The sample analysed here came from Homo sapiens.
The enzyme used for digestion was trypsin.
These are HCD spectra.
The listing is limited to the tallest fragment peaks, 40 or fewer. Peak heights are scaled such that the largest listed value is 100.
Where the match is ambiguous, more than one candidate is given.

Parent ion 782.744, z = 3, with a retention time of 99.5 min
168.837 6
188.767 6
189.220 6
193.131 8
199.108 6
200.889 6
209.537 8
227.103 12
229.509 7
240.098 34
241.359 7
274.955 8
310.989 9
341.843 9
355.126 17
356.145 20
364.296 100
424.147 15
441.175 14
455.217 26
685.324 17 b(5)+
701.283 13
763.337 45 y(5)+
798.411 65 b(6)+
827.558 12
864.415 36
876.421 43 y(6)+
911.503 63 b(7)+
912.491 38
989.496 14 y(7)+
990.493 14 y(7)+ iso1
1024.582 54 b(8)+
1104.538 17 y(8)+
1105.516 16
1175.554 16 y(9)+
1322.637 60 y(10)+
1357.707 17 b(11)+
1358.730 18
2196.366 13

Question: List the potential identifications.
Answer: [Carbamyl]-LRDQELILFADLLC[Carbamidomethyl]QYHR, probability 90%

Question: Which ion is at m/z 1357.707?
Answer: At m/z 1357.707 the ion is b(11)+, which denotes the first 11 residues (LRDQELILFAD), charge 1+.

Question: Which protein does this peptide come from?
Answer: Mediator of DNA damage checkpoint protein 1 (MDC1, Q14676), residues 115 to 132.

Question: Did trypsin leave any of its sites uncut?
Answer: 1 (after R2).

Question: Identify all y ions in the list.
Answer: y5, y6, y7, y8, y9 and y10.